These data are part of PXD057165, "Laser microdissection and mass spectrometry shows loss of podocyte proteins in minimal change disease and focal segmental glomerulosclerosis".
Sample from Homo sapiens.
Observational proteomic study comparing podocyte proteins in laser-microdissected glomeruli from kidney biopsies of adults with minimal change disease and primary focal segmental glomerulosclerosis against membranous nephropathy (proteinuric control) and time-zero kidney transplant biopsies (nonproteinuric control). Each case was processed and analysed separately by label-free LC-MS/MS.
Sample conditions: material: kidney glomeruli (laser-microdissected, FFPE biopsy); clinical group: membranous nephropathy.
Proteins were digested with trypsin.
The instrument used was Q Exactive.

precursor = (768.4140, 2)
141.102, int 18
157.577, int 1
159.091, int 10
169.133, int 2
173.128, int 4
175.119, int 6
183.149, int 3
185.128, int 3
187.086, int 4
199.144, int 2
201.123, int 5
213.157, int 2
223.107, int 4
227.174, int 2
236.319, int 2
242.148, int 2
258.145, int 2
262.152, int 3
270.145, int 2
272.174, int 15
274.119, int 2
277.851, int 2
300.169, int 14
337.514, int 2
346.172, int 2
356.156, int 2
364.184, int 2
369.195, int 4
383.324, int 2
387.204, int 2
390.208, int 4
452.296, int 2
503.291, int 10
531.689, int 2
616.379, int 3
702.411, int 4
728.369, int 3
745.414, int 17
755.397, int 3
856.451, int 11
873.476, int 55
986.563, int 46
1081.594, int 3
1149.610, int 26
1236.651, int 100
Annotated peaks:
immonium W	159.091
y1	175.119
int(LL)	227.174
int(LQ)	242.148
y2	262.152
a2	272.174
int(WS)	274.119
b2	300.169
int(SYL)	364.184
b3-H2O	369.195
b3	387.204
y3	390.208
y4	503.291
y5	616.379
y6	745.414
y7-NH3	856.451
y7	873.476
y8	986.563
y9	1149.610
y10	1236.651
Best match: LWSYLQELLQSR - very strong, 99%
Formula: C71H110N18O20; Mass error: -0.6 ppm; Matched intensity: 81%; Backbone bonds with an ion: 10 of 11; Order not fixed by the main ion series: L1-W2